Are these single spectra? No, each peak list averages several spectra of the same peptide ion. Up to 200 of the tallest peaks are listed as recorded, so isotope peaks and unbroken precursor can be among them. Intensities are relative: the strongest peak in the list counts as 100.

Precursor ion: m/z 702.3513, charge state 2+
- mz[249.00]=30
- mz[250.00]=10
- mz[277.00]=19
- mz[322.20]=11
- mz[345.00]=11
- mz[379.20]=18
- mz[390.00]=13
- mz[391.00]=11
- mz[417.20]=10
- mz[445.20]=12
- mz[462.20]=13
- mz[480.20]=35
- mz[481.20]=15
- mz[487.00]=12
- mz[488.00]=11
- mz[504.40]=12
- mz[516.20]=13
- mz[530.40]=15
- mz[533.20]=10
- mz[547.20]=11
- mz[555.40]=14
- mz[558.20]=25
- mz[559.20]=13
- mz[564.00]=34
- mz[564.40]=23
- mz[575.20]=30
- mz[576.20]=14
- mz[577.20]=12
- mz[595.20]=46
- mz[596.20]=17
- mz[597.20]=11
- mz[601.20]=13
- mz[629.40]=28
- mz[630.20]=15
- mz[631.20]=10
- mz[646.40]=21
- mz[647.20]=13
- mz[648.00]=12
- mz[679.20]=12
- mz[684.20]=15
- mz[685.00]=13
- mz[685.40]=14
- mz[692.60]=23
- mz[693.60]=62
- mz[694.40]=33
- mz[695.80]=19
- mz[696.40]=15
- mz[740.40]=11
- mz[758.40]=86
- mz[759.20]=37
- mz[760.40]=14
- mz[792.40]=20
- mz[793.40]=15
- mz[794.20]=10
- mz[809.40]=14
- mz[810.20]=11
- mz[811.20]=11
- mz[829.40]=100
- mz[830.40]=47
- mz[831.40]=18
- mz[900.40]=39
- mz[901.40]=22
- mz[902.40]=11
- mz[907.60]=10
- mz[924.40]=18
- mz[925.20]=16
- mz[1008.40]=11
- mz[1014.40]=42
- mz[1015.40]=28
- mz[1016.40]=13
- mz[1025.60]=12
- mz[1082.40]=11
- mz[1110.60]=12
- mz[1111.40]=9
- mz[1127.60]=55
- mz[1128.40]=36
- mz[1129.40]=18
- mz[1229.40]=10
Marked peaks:
322.20 → y2
379.20 → y3
480.20 → y4
595.20 → y5
758.40 → y6
829.40 → y7
900.40 → y8
1014.40 → y9
1127.60 → y10
564.40 → y10^2+
277.00 → b2
504.40 → b4
575.20 → b5
646.40 → b6
809.40 → b7
924.40 → b8
1025.60 → b9
1082.40 → b10
1229.40 → b11
462.20 → y4-18
558.20 → b5-17
792.40 → b7-17
1008.40 → b9-17
249.00 → a2
547.20 → a5
693.60 → p-18^2+
481.20 → y4 isotope
576.20 → b5 isotope
596.20 → y5 isotope
830.40 → y7 isotope
901.40 → y8 isotope
1015.40 → y9 isotope
1128.40 → y10 isotope
Rank 1: YILNAAYDTGFR
Reliability: 0.99
Alternative assignments: none found
Chemical formula: C65H94N16O19
Theoretical neutral mass: 1402.6881 Da
Intensity explained: 59%
Bonds covered: 10 of 11

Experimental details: The material is from Danio rerio. The fragmentation method was CID. The fragment scans are low resolution (about ±0.5 m/z).